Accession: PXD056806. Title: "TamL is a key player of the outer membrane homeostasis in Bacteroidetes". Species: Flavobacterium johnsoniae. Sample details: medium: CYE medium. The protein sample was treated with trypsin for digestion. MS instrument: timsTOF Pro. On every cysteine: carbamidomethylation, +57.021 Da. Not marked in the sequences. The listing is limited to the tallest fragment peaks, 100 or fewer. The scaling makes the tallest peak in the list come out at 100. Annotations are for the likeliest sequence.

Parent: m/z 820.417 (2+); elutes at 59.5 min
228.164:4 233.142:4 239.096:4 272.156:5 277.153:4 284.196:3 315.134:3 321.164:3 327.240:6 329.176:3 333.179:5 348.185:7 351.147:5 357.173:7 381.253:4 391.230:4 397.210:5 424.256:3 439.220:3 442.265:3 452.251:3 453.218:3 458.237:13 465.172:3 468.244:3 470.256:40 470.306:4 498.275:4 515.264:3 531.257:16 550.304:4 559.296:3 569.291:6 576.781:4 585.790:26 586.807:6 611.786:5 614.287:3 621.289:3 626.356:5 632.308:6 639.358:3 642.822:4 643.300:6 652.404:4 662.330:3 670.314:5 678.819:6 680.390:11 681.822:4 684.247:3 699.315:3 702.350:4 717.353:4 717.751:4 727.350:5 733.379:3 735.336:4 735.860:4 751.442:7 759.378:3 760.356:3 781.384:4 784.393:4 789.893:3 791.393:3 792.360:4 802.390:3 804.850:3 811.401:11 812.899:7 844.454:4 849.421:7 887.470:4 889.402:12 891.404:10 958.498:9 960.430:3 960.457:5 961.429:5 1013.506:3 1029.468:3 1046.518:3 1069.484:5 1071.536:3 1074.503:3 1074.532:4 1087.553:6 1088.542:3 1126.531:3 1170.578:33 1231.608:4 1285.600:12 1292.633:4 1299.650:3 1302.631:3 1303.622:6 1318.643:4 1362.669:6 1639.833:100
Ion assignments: 458.237 -> y4 | 889.402 -> y8 | 960.430 -> y9 +A | 1170.578 -> y11 +PI | 585.790 -> y11 2+ | 1285.600 -> y12 +D | 643.300 -> y12 2+ | 678.819 -> y13 2+ +A | 284.196 -> b3 +LGI | 470.256 -> b5 +AD | 680.390 -> b7 +PI | 751.442 -> b8 +A | 576.781 -> y11-H2O 2+ | 670.314 -> y13-NH3 2+ | 452.251 -> b5-H2O | 442.265 -> a5 | 652.404 -> a7 | 811.401 -> p-H2O 2+ | 1639.833 -> p | 397.210 -> int(IADP)
Best match: LGIADPIATNDTPEGR
Estimated confidence: likely, 75%
Observed mass: 1638.819 Da